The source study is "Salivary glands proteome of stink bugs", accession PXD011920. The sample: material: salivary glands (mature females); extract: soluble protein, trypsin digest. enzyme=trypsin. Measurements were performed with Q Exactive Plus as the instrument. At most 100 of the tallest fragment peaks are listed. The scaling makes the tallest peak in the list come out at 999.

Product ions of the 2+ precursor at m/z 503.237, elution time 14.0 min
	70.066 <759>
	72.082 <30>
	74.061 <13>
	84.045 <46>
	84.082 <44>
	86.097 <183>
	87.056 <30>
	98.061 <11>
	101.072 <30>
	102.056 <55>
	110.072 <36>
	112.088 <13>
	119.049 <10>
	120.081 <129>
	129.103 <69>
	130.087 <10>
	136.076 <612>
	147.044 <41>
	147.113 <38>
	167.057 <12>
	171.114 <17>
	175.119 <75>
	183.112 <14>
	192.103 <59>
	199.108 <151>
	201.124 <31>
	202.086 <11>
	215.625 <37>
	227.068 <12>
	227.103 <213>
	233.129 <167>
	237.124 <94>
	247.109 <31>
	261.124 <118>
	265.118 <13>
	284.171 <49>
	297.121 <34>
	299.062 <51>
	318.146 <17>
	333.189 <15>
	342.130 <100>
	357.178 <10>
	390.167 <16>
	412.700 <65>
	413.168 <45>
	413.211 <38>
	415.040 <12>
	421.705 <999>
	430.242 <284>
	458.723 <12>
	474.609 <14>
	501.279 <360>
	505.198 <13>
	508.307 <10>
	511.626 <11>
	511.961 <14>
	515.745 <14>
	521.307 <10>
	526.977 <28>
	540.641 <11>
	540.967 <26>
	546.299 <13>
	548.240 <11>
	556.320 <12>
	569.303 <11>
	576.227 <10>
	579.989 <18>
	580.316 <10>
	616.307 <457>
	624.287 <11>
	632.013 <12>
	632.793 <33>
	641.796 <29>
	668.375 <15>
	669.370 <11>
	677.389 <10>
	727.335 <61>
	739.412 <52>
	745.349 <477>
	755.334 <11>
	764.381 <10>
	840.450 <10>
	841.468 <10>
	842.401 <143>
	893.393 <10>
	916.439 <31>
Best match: YPEDAPSAR
Est. probability: 0.99
Modifications: none
Molecular formula: C43H64N12O16
Intensity explained: 77%
Bond coverage: 7 of 8
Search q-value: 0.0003
Observed mass: 1004.459 Da
Residues whose order the peaks leave open: S7-A8
Matched peaks: 70.066 P immonium, 84.045 E-H2O immonium, 102.056 E immonium, 112.088 R-NH3 immonium, 136.076 Y immonium, 175.119 y1, 199.108 PE-CO internal, 215.625 y4²⁺, 227.103 PE internal, 233.129 a2, 261.124 b2, 333.189 y3, 342.130 PED internal, 390.167 b3, 412.700 y8-H2O²⁺, 413.168 PEDA internal, 413.211 y4-NH3, 421.705 y8²⁺, 430.242 y4, 501.279 y5, 505.198 b4, 548.240 a5, 576.227 b5, 616.307 y6, 727.335 y7-H2O, 745.349 y7, 842.401 y8